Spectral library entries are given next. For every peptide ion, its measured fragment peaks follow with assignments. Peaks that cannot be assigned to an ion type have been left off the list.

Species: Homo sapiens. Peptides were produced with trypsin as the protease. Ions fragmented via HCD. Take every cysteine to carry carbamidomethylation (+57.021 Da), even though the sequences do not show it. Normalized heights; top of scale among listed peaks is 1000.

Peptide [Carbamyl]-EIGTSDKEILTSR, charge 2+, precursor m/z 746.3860
-----
145.061[313] (a1)
173.055[1000] (b1)
175.119[391] (y1)
215.139[123] (internal LT)
272.161[219] (internal IGT)
286.139[218] (b2)
476.283[211] (y4)
575.307[103] (y10(2+))
589.365[378] (y5)
603.817[316] (y11(2+))
660.360[393] (y12(2+))
718.407[338] (y6)
846.501[178] (y7)
961.521[254] (y8)
1048.553[310] (y9)
1149.602[221] (y10)
1206.640[366] (y11)
-----
P(correct): 0.99

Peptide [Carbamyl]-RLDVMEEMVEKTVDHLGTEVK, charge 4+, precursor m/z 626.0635
-----
102.055[548] (Imm-E)
104.053[616] (Imm-M)
110.071[348] (Imm-H)
129.102[525] (y1-H2O)
130.086[161] (y1-NH3)
147.113[437] (y1)
246.181[1000] (y2)
392.222[305] (y7(2+))
394.192[183] (b6(2+))
428.226[165] (b3)
458.714[217] (b7(2+))
527.293[808] (b4)
529.279[342] (y14(3+))
529.614[373] (y14(3+) iso1)
533.293[816] (y5)
549.792[238] (y10(2+))
572.294[179] (y15(3+))
613.840[201] (y11(2+))
615.311[270] (y16(3+))
619.294[272] (b15(3+))
619.628[387] (b15(3+) iso1)
621.561[531] (prec-H2O(4+))
621.811[828] (prec-NH3(4+))
622.062[958] (prec-NH3(4+) iso1)
646.377[438] (y6)
658.334[730] (b5)
669.357[202] (y12-H2O(2+))
678.363[638] (y12(2+))
727.896[860] (y13(2+))
752.693[840] (b19(3+))
787.376[655] (b6)
793.418[617] (y14(2+))
857.938[374] (y15(2+))
859.909[595] (b14(2+))
916.420[874] (b7)
922.459[310] (y16(2+))
928.438[177] (b15(2+))
1047.459[353] (b8)
-----
P(correct): 0.99

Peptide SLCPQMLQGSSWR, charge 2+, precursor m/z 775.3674
-----
101.071[79] (Imm-Q)
133.043[1000] (Imm-C(cam))
159.092[43] (Imm-W)
173.129[488] (a2)
175.119[202] (y1)
198.124[68] (internal PQ-CO)
201.124[198] (b2)
226.119[357] (internal PQ)
258.091[47] (internal CP)
344.171[36] (y2-NH3)
357.160[156] (internal PQM)
361.155[131] (b3)
361.199[42] (y2)
386.150[139] (internal CPQ)
448.231[47] (y3)
470.244[51] (internal PQML)
535.263[50] (y4)
592.285[279] (y5)
703.315[78] (y6-NH3)
720.344[281] (y6)
833.429[346] (y7)
964.468[364] (y8)
1075.501[90] (y9-NH3)
1092.527[134] (y9)
1172.558[54] (y10-NH3)
1189.579[677] (y10)
-----
P(correct): 0.99